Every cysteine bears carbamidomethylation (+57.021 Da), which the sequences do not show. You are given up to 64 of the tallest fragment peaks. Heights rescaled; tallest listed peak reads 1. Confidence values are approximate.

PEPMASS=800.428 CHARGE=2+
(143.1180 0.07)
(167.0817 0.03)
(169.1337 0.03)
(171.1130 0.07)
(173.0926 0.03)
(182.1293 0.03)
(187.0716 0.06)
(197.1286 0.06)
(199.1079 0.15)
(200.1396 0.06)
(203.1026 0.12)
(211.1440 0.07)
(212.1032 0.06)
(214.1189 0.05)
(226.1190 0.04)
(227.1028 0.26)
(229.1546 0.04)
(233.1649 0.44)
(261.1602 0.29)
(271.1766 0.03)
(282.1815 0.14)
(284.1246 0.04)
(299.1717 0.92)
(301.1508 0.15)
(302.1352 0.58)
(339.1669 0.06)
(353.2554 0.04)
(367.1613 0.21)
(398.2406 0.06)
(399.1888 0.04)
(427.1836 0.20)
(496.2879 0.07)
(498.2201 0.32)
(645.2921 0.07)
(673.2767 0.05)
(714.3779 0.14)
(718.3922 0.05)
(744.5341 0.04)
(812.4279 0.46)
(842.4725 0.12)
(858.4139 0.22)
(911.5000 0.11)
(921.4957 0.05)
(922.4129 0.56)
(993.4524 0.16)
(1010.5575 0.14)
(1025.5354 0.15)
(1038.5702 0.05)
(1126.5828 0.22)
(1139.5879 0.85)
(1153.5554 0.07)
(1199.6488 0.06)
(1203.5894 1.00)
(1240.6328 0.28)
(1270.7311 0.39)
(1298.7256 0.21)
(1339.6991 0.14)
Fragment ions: 187.0716 (y2-H2O), 233.1649 (a2), 261.1602 (b2), 284.1246 (y3-H2O), 302.1352 (y3), 812.4279 (y8), 911.5000 (y9), 1025.5354 (y10), 1126.5828 (y11), 1199.6488 (b11), 1240.6328 (y12), 1270.7311 (a12), 1298.7256 (b12), 1339.6991 (y13)
ID: FIVNTNVPRASVPEG, 99%
Formula: C71H114N20O22
Calculated mass: 1598.8417 Da
Backbone bonds with an ion: 8 of 14
Residues the ladder does not order: F1-I2, P8-S11, P13-G15

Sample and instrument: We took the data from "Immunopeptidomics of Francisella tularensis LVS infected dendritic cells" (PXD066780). The experiment did not involve protease digestion of the sample. Measured on Q Exactive.